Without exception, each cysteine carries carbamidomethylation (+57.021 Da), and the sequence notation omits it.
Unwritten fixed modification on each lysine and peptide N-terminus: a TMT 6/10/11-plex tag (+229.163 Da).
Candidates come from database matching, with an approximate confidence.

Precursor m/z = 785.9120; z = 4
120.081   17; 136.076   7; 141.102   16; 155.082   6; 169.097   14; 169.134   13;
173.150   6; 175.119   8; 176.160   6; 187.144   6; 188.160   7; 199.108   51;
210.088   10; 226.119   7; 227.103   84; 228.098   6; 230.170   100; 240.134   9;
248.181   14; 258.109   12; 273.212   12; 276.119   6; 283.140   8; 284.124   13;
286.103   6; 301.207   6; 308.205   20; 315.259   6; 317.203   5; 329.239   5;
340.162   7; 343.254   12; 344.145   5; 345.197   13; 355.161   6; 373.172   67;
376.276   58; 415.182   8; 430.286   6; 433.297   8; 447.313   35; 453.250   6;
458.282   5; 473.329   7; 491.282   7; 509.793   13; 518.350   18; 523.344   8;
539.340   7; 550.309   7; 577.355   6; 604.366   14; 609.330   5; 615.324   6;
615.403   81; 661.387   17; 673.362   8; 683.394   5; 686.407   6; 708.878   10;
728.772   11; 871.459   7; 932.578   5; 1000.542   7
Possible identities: {"TVFM[Oxidation]FPGQGAQAVGM[Oxidation]GVEAAESVPAAK": "high"}
Mods: oxidation on M4 and oxidation on M15; Share of listed intensity explained: 38%; Bond coverage: 7 of 26; Neutral mass: 3139.619 Da
Identified fragments:
- y1, 376.276
- y2, 447.313
- y3, 518.350
- y4, 615.403
- y4++, 308.205
- b2, 430.286
- b3, 577.355
- b5, 871.459
- int PAA, 240.134
- int PGQ, 283.140
- int PGQG, 340.162
- imm. F, 120.081
- tag ion, 230.170

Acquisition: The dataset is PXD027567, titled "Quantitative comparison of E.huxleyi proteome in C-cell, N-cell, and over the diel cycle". Organism of origin: Emiliania huxleyi. Digestion of the proteins employed trypsin. Instrument used: Q Exactive HF. Fragmentation used: HCD.